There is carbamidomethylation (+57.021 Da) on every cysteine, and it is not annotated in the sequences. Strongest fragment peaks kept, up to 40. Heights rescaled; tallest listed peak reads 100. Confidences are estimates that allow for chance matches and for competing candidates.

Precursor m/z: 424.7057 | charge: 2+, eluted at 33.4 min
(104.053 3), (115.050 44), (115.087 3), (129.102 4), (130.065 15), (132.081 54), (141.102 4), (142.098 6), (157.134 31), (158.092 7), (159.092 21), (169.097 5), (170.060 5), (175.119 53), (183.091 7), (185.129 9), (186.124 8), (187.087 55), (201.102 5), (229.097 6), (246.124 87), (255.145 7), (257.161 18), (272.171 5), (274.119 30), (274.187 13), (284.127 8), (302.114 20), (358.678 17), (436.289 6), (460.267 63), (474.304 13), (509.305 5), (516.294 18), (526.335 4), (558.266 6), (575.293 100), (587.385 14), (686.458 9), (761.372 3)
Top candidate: AAMDRER
Certainty: 0.45
Runners-up: anything else - 0.55
Fragment ions: 175.12 y1, 460.27 y3, 575.29 y4, 274.12 b3, 158.09 y1-NH3, 558.27 y4-NH3, 115.09 a2, 246.12 a3, 104.05 imm M

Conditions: Taxonomy: Salmo salar. Serum diluted in Tris/SDS buffer, reduced with DTT, FASP clean-up, iodoacetamide alkylation, trypsin digestion, C18 StageTip desalting; 60 min C18 nanoLC gradient, Q Exactive data-dependent top-12 HCD, label-free. The proteins underwent trypsin digestion. Instrument: Q Exactive, HCD.